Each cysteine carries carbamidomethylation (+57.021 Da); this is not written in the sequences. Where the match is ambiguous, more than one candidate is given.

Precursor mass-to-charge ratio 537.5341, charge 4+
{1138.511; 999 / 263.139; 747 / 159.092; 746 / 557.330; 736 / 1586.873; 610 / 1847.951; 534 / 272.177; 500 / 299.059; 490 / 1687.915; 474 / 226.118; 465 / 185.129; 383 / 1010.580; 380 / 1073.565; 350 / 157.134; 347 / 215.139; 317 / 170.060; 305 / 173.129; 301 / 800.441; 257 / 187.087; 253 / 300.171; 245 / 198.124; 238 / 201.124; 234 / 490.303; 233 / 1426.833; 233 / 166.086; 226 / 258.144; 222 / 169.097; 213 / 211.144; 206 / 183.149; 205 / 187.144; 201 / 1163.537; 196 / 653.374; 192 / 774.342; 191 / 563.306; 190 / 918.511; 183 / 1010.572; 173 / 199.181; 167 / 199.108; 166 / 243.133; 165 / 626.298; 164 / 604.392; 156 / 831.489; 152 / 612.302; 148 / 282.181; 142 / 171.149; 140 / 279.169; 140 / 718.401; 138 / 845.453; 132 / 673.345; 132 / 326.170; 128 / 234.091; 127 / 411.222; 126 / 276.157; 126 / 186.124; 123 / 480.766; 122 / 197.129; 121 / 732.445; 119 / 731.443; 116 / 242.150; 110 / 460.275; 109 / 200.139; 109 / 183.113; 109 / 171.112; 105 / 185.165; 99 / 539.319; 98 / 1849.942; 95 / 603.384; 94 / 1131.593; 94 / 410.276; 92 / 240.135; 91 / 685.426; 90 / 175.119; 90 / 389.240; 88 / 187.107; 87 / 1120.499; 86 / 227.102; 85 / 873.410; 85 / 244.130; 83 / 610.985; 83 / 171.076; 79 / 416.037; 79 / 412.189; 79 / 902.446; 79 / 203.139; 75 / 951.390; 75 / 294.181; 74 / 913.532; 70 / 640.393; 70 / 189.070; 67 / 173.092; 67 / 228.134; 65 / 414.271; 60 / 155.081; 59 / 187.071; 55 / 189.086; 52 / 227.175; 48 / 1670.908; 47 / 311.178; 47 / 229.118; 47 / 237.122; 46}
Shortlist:
  LWCTCFRPELVKPALEK (confidence 98%)
Mass error: +0.3 ppm
Share of listed intensity explained: 29%
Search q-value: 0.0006
Source protein: Aldo-keto reductase family 1 member C13 (Akr1c13, Q8VC28)
Species: Mus musculus
Order taken from the database: L1-W2, R7-V11, E16-K17
Assigned peaks: immonium W (159.09); y(2)-H2O+ (258.14); a(2)+ (272.18); y(2)+ (276.16); y(5)++ (279.17); internal PAL (282.18); b(2)+ (300.17); y(3)+ (389.24); internal KPAL (410.28); internal PALE (411.22); y(4)+ (460.28); y(5)-H2O+ (539.32); y(5)+ (557.33); y(14)+++ (563.31); y(11)++ (640.39); y(6)+ (685.43); y(12)+ (1426.83); y(13)+ (1586.87); y(14)-NH3+ (1670.91); y(14)+ (1687.92); y(15)+ (1847.95)

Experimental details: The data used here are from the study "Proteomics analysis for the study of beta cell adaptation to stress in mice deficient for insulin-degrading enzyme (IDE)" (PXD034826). Material from Mus musculus was analysed. Digestion protease: trypsin. Source instrument: timsTOF. Fragments with a clear isotope pattern were recalculated as singly charged ions.